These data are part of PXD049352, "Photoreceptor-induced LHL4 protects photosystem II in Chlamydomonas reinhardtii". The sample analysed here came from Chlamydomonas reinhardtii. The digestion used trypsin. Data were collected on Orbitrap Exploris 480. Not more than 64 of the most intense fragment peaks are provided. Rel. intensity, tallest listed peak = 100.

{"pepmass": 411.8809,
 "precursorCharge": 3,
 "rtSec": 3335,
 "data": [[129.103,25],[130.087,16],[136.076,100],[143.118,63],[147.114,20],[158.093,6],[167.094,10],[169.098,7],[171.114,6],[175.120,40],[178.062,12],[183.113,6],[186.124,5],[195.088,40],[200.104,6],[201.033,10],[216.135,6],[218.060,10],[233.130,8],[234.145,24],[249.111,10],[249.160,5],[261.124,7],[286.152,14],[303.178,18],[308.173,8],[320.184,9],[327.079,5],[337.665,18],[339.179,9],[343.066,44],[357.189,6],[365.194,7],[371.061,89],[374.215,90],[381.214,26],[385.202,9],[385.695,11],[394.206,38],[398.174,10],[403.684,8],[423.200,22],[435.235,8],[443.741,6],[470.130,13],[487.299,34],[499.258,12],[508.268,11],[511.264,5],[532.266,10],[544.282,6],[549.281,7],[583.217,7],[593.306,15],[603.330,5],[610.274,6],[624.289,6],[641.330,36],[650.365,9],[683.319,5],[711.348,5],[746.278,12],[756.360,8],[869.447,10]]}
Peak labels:
| m/z | ion |
|---|---|
| 129.103 | y1-H2O |
| 130.087 | y1-NH3 |
| 136.076 | immonium Y |
| 143.118 | a2 |
| 147.114 | y1 |
| 171.114 | b2 |
| 216.135 | y2-H2O |
| 234.145 | y2 |
| 308.173 | int LGH |
| 365.194 | b4 |
| 381.214 | y3 |
| 398.174 | int YFS |
| 423.200 | int GHID |
| 532.266 | y9^2+ |
| 544.282 | y4 |
| 593.306 | b6 |
| 641.330 | y5 |
| 756.360 | y6 |
| 869.447 | y7 |
Best hit: GLGHIDPYFSK
Match confidence: very high
PTMs: none
Chemical formula: C58H84N14O16
Mass error: +1.5 ppm
Share of listed intensity explained: 37%